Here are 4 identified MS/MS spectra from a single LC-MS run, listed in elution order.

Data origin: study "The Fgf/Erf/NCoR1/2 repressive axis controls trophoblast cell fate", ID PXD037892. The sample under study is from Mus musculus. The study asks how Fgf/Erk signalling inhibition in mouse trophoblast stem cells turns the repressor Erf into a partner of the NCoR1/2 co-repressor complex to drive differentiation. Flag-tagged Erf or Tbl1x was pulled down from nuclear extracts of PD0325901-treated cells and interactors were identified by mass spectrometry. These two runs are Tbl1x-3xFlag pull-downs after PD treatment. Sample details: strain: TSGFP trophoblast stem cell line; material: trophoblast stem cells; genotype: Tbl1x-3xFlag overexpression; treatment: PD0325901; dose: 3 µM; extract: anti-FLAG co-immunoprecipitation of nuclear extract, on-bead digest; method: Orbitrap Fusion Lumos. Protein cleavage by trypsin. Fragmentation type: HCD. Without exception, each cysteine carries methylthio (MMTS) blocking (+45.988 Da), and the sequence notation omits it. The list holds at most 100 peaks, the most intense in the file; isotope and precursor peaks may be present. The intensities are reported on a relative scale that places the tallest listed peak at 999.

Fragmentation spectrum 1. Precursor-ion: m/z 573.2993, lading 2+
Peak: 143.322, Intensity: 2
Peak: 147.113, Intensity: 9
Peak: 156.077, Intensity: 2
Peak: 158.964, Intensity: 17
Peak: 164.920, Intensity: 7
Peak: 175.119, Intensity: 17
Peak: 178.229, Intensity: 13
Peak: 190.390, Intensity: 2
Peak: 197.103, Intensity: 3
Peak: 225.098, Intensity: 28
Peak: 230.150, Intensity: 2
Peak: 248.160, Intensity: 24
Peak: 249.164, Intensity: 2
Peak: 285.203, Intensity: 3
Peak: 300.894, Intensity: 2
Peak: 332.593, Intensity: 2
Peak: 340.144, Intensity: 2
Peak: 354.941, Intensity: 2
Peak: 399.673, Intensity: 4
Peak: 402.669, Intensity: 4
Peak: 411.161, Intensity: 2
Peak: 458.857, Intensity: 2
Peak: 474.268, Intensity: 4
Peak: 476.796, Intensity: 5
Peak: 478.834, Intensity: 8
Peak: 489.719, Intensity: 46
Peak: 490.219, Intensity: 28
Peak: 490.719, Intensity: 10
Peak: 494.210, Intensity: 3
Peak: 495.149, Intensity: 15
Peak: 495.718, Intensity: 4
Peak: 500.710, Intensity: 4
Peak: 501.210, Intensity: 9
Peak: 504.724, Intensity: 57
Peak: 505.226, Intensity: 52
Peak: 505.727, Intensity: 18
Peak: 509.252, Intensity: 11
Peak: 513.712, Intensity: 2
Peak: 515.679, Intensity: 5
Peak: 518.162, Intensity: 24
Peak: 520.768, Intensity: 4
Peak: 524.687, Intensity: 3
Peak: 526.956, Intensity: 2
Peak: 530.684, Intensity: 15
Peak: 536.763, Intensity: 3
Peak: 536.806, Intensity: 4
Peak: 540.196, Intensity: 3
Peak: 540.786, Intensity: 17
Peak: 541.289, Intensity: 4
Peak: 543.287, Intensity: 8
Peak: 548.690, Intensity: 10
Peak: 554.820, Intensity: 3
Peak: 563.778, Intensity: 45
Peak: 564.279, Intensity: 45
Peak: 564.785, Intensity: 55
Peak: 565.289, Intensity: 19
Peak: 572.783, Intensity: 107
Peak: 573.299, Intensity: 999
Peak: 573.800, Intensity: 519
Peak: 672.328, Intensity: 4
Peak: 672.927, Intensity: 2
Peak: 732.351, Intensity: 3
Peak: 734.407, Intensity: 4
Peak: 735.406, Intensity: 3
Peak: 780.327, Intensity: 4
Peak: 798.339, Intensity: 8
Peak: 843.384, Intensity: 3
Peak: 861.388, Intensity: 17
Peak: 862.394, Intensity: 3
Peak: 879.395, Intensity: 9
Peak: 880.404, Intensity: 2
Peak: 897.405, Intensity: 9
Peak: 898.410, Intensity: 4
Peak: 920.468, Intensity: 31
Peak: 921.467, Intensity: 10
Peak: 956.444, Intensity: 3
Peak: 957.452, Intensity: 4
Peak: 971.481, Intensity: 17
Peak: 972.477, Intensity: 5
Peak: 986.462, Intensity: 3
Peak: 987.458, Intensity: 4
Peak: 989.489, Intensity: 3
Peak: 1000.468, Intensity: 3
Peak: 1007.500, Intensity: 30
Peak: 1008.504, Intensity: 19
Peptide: KREEEVAER - 98%
Error: +0.3 ppm
Cleavages seen: 6 of 8
Measured neutral mass: 1144.584 Da
Peak labels: 175.119 is y1+ | 285.203 is b2+ | 474.268 is y4+ | 509.252 is y8++ | 543.287 is b4+ | 564.785 is precursor-NH3++ | 565.289 is precursor-NH3++ M+1 | 573.299 is precursor++ | 573.800 is precursor++ M+1 | 672.328 is b5+ | 732.351 is y6+ | 843.384 is y7-H2O+ | 861.388 is y7+ | 862.394 is y7+ M+1 | 971.481 is b8+ | 972.477 is b8+ M+1 | 1000.468 is y8-NH3+

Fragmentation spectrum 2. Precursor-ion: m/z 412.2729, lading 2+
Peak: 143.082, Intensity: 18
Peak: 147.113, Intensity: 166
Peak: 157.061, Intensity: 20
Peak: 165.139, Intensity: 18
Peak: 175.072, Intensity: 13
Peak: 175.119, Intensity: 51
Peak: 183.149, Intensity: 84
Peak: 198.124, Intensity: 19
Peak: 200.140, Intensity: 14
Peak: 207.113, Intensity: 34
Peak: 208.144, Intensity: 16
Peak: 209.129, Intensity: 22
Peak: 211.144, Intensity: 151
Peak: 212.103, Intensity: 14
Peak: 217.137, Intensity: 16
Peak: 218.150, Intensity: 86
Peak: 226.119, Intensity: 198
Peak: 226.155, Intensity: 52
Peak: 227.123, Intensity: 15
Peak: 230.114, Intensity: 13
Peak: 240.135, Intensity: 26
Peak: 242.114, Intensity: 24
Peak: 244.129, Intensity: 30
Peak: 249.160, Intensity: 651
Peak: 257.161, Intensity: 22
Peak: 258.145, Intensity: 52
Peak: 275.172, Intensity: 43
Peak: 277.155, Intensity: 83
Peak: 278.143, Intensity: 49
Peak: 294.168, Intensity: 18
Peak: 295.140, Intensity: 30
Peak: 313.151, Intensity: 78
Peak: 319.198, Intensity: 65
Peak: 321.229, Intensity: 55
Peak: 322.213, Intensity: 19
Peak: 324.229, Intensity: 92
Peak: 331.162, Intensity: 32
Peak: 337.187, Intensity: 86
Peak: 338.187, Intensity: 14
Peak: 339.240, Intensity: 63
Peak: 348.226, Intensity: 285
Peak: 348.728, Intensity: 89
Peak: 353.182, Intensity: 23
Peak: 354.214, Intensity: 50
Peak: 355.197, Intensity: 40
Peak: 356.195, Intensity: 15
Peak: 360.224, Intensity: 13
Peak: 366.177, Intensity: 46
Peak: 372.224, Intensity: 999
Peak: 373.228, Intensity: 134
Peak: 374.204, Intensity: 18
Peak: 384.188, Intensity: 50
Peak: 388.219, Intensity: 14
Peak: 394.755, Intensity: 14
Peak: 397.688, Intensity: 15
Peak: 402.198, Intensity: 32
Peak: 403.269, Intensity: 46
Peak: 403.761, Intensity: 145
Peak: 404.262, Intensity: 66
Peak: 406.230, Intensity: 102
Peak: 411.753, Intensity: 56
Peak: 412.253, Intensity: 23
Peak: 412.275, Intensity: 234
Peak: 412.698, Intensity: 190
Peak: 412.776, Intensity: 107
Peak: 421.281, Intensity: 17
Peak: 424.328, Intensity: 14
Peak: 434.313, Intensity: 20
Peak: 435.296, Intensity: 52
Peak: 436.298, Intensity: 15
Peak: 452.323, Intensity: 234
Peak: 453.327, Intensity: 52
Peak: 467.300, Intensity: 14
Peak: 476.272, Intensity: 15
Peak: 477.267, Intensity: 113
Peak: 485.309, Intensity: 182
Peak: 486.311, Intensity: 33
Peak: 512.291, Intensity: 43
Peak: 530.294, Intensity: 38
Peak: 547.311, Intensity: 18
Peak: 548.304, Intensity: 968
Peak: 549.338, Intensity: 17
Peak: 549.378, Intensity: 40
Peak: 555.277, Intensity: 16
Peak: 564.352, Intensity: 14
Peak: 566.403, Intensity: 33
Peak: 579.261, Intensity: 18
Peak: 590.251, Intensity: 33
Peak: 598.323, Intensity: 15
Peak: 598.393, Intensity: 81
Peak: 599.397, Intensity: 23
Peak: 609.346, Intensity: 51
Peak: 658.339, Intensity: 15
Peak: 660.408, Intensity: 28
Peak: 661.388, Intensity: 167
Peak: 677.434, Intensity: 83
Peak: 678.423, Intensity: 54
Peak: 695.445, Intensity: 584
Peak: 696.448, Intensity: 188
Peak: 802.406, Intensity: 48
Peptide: KPIIPQK - 99%
Error: -1.8 ppm
Cleavages seen: 6 of 6
Measured neutral mass: 822.531 Da
Peak labels: 147.113 is y1+ | 183.149 is int. PI-CO | 198.124 is int. PQ-CO | 208.144 is b2-H2O+ | 209.129 is b2-NH3+ | 211.144 is int. PI | 218.150 is b4-NH3++ | 226.119 is int. PQ | 226.155 is b2+ | 227.123 is int. PQ M+1 | 257.161 is y2-H2O+ | 258.145 is y2-NH3+ | 275.172 is y2+ | 321.229 is b3-H2O+ | 322.213 is b3-NH3+ | 324.229 is int. PII | 339.240 is b3+ | 348.226 is y6++ | 348.728 is y6++ M+1 | 354.214 is y3-H2O+ | 355.197 is y3-NH3+ | 372.224 is y3+ | 373.228 is y3+ M+1 | 403.269 is precursor-H2O++ | 403.761 is precursor-NH3++ | 404.262 is precursor-NH3++ M+1 | 412.275 is precursor++ | 412.776 is precursor++ M+1 | 421.281 is int. PIIP | 424.328 is a4+ | 434.313 is b4-H2O+ | 435.296 is b4-NH3+ | 436.298 is b4-NH3+ M+1 | 452.323 is b4+ | 453.327 is b4+ M+1 | 467.300 is y4-H2O+ | 485.309 is y4+ | 486.311 is y4+ M+1 | 549.338 is int. PIIPQ | 549.378 is b5+ | 598.393 is y5+ | 599.397 is y5+ M+1 | 660.408 is b6-NH3+ | 677.434 is b6+ | 678.423 is y6-NH3+ | 695.445 is y6+ | 696.448 is y6+ M+1

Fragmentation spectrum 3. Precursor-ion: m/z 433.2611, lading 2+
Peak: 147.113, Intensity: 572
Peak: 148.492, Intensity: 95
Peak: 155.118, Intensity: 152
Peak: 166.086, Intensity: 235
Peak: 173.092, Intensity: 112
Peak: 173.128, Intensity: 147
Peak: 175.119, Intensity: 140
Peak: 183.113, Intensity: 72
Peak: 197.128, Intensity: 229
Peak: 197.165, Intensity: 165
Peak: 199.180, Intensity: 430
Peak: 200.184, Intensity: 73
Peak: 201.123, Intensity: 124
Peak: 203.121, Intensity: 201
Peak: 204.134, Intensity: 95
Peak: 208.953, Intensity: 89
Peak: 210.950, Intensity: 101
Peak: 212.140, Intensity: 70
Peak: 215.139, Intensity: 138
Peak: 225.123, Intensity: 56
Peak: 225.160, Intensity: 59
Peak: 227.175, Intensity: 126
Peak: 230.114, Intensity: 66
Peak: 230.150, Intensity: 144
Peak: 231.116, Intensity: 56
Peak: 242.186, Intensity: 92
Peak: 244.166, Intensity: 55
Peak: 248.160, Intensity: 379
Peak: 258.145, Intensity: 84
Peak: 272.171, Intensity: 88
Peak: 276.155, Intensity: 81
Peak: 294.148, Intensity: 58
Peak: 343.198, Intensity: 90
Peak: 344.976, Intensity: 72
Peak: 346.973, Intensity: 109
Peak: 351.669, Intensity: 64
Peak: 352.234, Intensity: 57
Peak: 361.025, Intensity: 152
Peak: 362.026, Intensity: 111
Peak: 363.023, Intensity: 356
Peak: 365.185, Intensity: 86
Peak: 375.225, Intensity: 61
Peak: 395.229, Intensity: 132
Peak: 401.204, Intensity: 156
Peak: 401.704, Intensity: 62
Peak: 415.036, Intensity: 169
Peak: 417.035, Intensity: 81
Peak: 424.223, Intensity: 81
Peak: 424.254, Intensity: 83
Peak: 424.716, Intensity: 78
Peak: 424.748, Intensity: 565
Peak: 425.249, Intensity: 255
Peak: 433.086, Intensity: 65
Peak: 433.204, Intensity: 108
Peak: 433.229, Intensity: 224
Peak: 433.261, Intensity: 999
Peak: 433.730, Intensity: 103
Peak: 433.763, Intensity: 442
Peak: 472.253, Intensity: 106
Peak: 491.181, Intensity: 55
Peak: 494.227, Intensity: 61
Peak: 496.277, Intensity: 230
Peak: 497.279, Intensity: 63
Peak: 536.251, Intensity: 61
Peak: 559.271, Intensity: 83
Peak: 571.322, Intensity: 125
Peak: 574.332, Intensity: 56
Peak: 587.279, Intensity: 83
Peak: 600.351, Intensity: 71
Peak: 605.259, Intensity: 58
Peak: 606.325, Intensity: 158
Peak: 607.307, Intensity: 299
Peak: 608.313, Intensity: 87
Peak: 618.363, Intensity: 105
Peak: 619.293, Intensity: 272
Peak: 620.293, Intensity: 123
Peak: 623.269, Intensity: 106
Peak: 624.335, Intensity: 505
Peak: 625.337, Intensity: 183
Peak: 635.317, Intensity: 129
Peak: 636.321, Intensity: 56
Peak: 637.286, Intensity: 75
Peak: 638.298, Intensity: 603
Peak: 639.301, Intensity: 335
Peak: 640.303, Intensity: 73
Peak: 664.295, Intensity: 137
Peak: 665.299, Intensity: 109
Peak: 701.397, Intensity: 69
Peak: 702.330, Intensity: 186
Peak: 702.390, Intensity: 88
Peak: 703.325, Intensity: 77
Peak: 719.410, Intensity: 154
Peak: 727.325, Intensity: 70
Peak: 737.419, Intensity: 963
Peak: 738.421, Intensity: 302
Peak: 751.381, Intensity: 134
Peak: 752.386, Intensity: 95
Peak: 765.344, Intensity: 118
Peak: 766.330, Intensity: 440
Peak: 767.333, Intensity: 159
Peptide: KLQTFTK - 99%
Error: +0.9 ppm
Cleavages seen: 6 of 6
Measured neutral mass: 864.508 Da
Peak labels: 147.113 is y1+ | 225.160 is b2-NH3+ | 230.150 is y2-H2O+ | 242.186 is b2+ | 248.160 is y2+ | 343.198 is int. LQT | 352.234 is b3-H2O+ | 395.229 is y3+ | 424.254 is precursor-H2O++ | 424.748 is precursor-NH3++ | 425.249 is precursor-NH3++ M+1 | 433.261 is precursor++ | 433.763 is precursor++ M+1 | 496.277 is y4+ | 497.279 is y4+ M+1 | 600.351 is b5-H2O+ | 606.325 is y5-H2O+ | 607.307 is y5-NH3+ | 608.313 is y5-NH3+ M+1 | 618.363 is b5+ | 624.335 is y5+ | 625.337 is y5+ M+1 | 701.397 is b6-H2O+ | 719.410 is b6+ | 737.419 is y6+ | 738.421 is y6+ M+1
Another precursor seems to contribute: VM[+15.9949]DEVEK (2+, m/z 433.20): 276.155 is y2+ | 375.225 is y3+ | 491.181 is b4+ | 619.293 is y5+ | 766.330 is y6+

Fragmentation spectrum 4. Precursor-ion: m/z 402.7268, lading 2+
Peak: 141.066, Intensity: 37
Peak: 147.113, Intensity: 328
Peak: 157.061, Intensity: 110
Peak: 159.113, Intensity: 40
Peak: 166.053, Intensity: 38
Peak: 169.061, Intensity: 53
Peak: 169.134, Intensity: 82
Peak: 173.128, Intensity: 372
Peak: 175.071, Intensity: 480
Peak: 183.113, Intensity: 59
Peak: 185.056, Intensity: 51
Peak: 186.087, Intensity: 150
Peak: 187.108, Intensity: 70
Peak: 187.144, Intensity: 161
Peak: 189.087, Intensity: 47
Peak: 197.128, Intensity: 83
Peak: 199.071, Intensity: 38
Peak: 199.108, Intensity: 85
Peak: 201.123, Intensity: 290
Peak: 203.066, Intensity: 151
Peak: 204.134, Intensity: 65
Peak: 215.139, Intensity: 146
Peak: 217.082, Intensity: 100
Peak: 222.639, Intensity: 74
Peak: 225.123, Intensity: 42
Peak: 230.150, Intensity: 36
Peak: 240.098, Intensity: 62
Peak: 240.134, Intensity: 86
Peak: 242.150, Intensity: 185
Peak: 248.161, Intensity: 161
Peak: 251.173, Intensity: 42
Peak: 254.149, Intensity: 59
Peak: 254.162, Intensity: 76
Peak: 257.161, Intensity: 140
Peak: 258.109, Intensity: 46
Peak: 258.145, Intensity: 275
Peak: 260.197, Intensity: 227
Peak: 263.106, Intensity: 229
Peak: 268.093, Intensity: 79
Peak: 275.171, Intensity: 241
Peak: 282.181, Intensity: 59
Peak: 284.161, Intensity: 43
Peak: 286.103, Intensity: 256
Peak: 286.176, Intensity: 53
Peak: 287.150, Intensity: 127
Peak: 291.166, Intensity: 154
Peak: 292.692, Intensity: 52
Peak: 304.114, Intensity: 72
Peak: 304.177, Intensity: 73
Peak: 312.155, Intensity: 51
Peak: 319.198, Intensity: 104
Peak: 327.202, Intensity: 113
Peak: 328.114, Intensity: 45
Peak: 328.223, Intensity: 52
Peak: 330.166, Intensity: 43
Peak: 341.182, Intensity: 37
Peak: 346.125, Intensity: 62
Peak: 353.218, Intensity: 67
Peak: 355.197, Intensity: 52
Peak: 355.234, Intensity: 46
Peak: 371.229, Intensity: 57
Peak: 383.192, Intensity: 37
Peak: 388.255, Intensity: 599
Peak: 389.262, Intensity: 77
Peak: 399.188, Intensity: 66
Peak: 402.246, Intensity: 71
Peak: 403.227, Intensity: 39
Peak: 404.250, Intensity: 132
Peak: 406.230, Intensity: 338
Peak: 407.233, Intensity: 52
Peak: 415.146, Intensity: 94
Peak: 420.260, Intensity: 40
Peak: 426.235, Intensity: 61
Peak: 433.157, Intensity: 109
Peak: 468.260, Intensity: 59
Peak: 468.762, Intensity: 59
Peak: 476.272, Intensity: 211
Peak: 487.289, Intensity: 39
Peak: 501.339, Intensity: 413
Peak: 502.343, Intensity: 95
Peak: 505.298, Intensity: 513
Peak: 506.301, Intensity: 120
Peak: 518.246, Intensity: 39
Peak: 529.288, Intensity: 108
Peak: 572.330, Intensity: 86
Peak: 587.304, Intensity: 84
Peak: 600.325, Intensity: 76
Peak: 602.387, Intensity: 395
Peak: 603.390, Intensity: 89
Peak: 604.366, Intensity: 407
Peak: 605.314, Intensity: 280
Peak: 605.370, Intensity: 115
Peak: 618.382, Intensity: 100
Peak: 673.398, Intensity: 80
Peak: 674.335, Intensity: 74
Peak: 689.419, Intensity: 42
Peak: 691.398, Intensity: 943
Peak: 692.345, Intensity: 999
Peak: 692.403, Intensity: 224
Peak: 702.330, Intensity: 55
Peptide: DSTILQK - 99%
Error: +0.2 ppm
Cleavages seen: 6 of 6
Measured neutral mass: 803.439 Da
Peak labels: 147.113 is y1+ | 175.071 is a2+ | 185.056 is b2-H2O+ | 203.066 is b2+ | 251.173 is y4++ | 257.161 is y2-H2O+ | 258.145 is y2-NH3+ | 275.171 is y2+ | 286.103 is b3-H2O+ | 292.692 is y5-H2O++ | 304.114 is b3+ | 328.223 is int. TIL | 355.234 is int. ILQ | 371.229 is y3-NH3+ | 388.255 is y3+ | 389.262 is y3+ M+1 | 399.188 is b4-H2O+ | 501.339 is y4+ | 502.343 is y4+ M+1 | 602.387 is y5+ | 603.390 is y5+ M+1 | 689.419 is y6+